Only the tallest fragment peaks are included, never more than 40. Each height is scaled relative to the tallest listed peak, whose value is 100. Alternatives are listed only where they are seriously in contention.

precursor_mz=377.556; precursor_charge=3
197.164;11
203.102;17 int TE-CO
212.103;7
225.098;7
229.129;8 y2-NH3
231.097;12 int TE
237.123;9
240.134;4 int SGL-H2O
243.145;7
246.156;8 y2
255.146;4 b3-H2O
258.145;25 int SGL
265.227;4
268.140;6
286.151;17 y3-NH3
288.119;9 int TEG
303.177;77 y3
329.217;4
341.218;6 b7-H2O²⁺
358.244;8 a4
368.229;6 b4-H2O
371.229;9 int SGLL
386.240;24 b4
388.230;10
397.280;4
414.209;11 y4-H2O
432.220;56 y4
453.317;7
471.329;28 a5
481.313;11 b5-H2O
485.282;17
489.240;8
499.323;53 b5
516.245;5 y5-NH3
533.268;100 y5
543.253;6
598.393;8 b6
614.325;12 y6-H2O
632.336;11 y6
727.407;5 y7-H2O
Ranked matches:
* KSGLLVTEGAR (99%)
Mods: none; Molecular formula: C48H87N15O16; Calculated monoisotopic mass: 1129.6455 Da; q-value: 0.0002; Organism: Chlorobaculum tepidum; Observed mass: 1129.646 Da; Order not fixed by the main ion series: K1-L4, A10-R11

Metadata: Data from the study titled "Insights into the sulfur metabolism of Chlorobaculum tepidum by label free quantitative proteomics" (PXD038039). The material is from Chlorobaculum tepidum TLS. Conditions of this sample: material: extracellular sulfur globules; time: 20 hours post incubation. Cleavage enzyme: trypsin. Fragment ions were generated by HCD.